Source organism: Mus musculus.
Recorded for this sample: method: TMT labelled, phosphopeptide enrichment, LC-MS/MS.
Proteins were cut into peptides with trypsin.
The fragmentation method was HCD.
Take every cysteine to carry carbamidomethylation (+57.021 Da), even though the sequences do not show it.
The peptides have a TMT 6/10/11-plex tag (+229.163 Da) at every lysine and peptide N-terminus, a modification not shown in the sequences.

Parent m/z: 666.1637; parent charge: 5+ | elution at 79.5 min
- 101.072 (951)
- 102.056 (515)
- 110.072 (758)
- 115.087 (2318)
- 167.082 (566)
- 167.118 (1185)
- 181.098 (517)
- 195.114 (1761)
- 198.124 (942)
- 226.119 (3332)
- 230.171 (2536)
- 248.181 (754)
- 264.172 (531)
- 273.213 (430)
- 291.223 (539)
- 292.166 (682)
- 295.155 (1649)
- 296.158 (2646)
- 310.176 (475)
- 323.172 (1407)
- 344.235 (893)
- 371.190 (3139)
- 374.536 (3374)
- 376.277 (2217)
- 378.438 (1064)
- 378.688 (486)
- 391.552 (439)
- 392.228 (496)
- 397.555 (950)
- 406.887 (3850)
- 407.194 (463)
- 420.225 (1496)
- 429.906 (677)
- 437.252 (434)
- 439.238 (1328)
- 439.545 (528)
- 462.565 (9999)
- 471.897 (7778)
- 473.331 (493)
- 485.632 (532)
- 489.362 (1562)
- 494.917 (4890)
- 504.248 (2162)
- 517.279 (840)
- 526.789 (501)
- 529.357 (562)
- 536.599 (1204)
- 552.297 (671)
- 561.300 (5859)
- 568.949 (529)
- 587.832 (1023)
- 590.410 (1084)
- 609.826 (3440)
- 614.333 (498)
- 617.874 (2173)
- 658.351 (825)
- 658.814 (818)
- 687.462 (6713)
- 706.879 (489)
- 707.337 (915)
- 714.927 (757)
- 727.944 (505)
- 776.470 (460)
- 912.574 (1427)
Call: VISHDRDS(ph)PPPPPPPPPPPQPQPTLK
Confidence: very high, 99%
Modifications: phosphorylation on S8; Calculated monoisotopic mass: 3325.7630 Da; Precursor error: +5.7 ppm; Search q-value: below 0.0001; Protein match: Protein virilizer homolog (Virma, A2AIV2); Location: 131-156; Organism: Mus musculus; Neutral mass: 3325.782 Da; Order not shown by the fragments: V1-S3, H4-D7, P18-Q20, P21-Q22
Peak labels: 101.072 -> imm(Q); 110.072 -> imm(H); 167.118 -> internal PP-CO; 195.114 -> internal PP; 198.124 -> internal PQ-CO; 226.119 -> internal PQ; 230.171 -> tag ion; 292.166 -> internal PPP; 323.172 -> internal PPQ; 344.235 -> y(4)++; 376.277 -> y(1)+; 407.194 -> b(8)+++; 420.225 -> internal PPPQ; 439.545 -> b(9)+++; 471.897 -> b(10)+++; 489.362 -> y(2)+; 504.248 -> b(11)+++; 517.279 -> internal PPPPQ; 526.789 -> b(7)++; 529.357 -> b(3)+; 536.599 -> b(12)+++; 561.300 -> b(8)-H3PO4++; 568.949 -> b(13)+++; 590.410 -> y(3)+; 609.826 -> b(9)-H3PO4++; 614.333 -> internal PPPPPQ; 617.874 -> y(9)++; 658.351 -> b(10)-H3PO4++; 658.814 -> b(9)++; 687.462 -> y(4)+; 706.879 -> b(11)-H3PO4++; 707.337 -> b(10)++; 714.927 -> y(11)++; 912.574 -> y(6)+